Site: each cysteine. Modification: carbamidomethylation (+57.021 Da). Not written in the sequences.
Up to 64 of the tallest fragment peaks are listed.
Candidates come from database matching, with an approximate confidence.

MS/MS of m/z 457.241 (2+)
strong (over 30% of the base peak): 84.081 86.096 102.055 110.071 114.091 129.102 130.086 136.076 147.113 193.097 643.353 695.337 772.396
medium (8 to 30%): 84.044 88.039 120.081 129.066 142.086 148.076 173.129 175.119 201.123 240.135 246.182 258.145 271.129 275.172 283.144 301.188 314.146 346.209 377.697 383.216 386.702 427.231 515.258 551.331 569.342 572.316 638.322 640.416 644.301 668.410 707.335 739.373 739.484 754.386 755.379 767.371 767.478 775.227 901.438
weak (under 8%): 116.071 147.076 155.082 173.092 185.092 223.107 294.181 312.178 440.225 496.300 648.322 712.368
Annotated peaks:
147.113: y1 +K
294.181: y2 +F
643.353: y5 +VSY
271.129: b2 +[Acetyl]-LN[Deamidated]
767.371: b6
129.102: y1-H2O
130.086: y1-NH3
739.373: a6
84.081: Imm-K-NH3
86.096: Imm-L/I
120.081: Imm-F
136.076: Imm-Y
Peptide candidates:
- [Acetyl]-LN[Deamidated]VSYFK (80%)
- [Acetyl]-LNVSYFK at M+1 (10%)
A deamidated peptide is hard to tell from a heavier isotope of the unmodified one.

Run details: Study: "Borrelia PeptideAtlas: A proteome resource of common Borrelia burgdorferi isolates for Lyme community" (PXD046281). Species sampled: Borreliella burgdorferi. Experimental condition: run type: fraction series; strain: B31-5A4; extract: total proteome, high pH reversed-phase fractionation; fraction: fraction 5.